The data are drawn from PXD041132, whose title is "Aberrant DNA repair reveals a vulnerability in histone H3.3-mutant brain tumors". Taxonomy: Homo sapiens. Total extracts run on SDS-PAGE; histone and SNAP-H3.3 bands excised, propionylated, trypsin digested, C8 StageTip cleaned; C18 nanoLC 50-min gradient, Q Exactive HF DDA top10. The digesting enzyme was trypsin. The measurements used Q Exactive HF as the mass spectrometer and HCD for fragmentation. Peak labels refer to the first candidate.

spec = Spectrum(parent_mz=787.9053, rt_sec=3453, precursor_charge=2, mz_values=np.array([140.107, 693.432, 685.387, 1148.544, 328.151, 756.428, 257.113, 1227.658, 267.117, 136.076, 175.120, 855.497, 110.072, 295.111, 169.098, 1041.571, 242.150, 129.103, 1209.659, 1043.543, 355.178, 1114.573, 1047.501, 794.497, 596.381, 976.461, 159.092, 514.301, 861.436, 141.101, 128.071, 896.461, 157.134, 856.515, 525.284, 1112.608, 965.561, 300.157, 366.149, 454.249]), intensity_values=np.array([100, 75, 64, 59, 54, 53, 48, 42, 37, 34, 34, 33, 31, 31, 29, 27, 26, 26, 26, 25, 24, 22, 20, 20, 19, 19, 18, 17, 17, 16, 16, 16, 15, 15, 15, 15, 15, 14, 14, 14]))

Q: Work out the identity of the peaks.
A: y6 (685.387), y7 (756.428), a2 (267.117), immonium Y (136.076), y8 (855.497), b2 (295.111), y9 (1041.571), y1-H2O (129.103), y11 (1209.659), internal PAW (355.178), immonium W (159.092), internal PAWVA (525.284), y10 (1112.608), b3 (366.149)

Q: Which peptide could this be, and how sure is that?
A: MYAPAWVAPEALQK
Assignment confidence: 99%

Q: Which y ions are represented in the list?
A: y6, y7, y8, y9, y10 and y11.

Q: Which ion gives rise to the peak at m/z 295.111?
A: What appears at m/z 295.111 is b2, namely the first 2 residues (MY), charge 1+.